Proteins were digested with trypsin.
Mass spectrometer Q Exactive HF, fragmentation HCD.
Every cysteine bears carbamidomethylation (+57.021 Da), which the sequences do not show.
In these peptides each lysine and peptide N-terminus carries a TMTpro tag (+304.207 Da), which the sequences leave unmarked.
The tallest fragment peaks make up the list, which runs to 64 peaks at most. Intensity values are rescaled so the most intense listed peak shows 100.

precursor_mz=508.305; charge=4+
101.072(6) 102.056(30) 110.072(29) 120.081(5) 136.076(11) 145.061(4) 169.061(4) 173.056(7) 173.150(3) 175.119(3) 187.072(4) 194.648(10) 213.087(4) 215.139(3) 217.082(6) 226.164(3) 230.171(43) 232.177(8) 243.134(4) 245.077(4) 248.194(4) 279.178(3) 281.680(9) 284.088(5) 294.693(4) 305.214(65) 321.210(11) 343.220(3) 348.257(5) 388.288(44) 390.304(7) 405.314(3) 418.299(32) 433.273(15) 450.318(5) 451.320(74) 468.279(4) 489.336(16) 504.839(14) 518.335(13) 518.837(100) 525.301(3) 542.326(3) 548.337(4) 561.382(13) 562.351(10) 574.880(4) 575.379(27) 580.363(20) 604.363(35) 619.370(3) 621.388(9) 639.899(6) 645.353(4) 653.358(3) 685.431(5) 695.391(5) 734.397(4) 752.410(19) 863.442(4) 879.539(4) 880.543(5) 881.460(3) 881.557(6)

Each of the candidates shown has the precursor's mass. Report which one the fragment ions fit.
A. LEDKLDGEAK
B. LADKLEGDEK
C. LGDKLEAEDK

B (LADKLEGDEK). b and y ions with a match: 3 for A, 12 for B and 4 for C.

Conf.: 99%
Fragment assignments: 102.056 imm E | 145.061 int. GD-CO | 173.056 int. GD | 187.072 int. AD | 215.139 int. LE-CO | 217.082 int. DE-CO | 226.164 y1++ | 243.134 int. LE | 245.077 int. DE | 281.680 y2-H2O++ | 305.214 cleaved tag | 390.304 a1+ | 418.299 b1+ | 451.320 y1+ | 489.336 b2+ | 518.837 b4++ | 548.337 int. DK | 562.351 y2-H2O+ | 575.379 b5++ | 580.363 y2+ | 604.363 b3+ | 639.899 b6++ | 695.391 y3+ | 734.397 y4-H2O+ | 752.410 y4+ | 863.442 y5-H2O+ | 881.460 y5+